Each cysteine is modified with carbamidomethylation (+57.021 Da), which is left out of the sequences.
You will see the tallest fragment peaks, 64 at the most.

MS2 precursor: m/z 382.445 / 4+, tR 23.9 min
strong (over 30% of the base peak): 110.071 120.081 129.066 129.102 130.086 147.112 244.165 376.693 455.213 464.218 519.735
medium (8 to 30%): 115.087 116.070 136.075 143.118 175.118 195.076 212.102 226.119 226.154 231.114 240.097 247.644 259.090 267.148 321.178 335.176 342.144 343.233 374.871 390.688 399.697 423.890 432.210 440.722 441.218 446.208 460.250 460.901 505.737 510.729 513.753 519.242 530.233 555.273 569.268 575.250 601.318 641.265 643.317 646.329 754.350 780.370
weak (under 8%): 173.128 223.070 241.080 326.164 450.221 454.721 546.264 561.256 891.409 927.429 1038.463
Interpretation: EQFDRLHEEVPK
Certainty: 99%
Elemental formula: C67H103N19O22
Cleavages seen: 6 of 11
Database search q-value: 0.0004
Protein: 40S ribosomal protein S25 (PTTT1_LOCUS7394, A0A8J9X164)
Location: 45-56
Species: Phaeodactylum tricornutum
Precursor neutral mass: 1525.751 Da
Order not fixed by the main ion series: E1-Q2, D4-H7
Ions assigned:
244.165  y2+
129.102  y1-H2O+
110.071  H immonium
120.081  F immonium
519.735  b8-NH3++
147.112  y1+
130.086  y1-NH3+
455.213  b7-NH3++
226.154  y2-H2O+
240.097  b2-H2O+
374.871  y9+++
519.242  b8-H2O++
259.090  int EE
423.890  y10+++
343.233  y3+
601.318  y5+
1038.463  b8-NH3+
454.721  b7-H2O++
241.080  b2-NH3+

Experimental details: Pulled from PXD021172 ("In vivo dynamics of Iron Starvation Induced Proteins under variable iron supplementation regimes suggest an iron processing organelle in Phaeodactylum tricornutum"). Source organism: Phaeodactylum tricornutum. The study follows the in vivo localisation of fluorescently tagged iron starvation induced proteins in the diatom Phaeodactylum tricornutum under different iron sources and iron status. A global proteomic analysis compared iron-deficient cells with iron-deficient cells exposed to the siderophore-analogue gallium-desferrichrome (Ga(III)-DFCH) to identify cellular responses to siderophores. The sample: material: cells. Proteins were cut into peptides with trypsin. What were the spectra measured on? Q Exactive Plus.